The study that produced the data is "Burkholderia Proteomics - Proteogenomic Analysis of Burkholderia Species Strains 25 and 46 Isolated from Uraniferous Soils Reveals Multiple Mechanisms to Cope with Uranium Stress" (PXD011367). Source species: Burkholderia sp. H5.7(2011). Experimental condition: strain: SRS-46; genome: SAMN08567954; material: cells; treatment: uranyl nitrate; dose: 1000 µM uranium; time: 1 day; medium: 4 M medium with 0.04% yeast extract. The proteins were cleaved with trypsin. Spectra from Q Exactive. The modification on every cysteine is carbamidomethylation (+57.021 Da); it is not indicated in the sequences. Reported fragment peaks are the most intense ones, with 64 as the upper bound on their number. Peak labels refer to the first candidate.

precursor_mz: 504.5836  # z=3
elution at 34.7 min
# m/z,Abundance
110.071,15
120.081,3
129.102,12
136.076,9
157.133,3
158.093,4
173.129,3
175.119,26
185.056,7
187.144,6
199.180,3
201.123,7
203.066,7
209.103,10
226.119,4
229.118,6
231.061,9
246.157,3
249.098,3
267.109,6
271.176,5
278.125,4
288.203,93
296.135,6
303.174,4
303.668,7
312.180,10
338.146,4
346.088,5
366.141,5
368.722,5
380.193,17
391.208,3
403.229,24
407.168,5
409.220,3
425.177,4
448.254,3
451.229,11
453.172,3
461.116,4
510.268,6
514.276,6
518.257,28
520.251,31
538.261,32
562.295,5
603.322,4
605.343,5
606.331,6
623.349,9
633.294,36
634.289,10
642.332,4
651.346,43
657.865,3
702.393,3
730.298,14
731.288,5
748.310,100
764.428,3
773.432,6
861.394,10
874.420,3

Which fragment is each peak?
175.119 [y1+ +R]; 288.203 [y2+ +L]; 403.229 [y3+ +D]; 518.257 [y4+ +D]; 748.310 [y6+ +DD]; 861.394 [y7+ +L]; 380.193 [b3+ +LEH]; 451.229 [b4+ +A]; 226.119 [b4++]; 538.261 [b5+ +S]; 651.346 [b6+ +L]; 764.428 [b7+ +L]; 158.093 [y1-NH3+]; 271.176 [y2-NH3+]; 730.298 [y6-H2O+]; 731.288 [y6-NH3+]; 520.251 [b5-H2O+]; 510.268 [a5+]; 623.349 [a6+]; 173.129 [int SL-CO]; 201.123 [int SL]; 203.066 [int DD-CO]; 209.103 [int HA]; 229.118 [int LD]; 231.061 [int DD]; 249.098 [int EH-H2O]; 267.109 [int EH]; 278.125 [int HAS-H2O]; 296.135 [int HAS]; 338.146 [int EHA]; 346.088 [int DDD]; 409.220 [int HASL]; 425.177 [int EHAS]; 461.116 [int DDDD]; 110.071 [immonium H]

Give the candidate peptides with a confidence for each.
{"LEHASLLDDDDLR": "firm, 99%"}
Another precursor seems to contribute: RDFAIVAVQGPNAR/3 at m/z 505.28, with 246.157 [y2+]; 514.276 [y5+]; 603.322 [b5+]; 642.332 [y6+]; 702.393 [b6+]; 773.432 [b7+]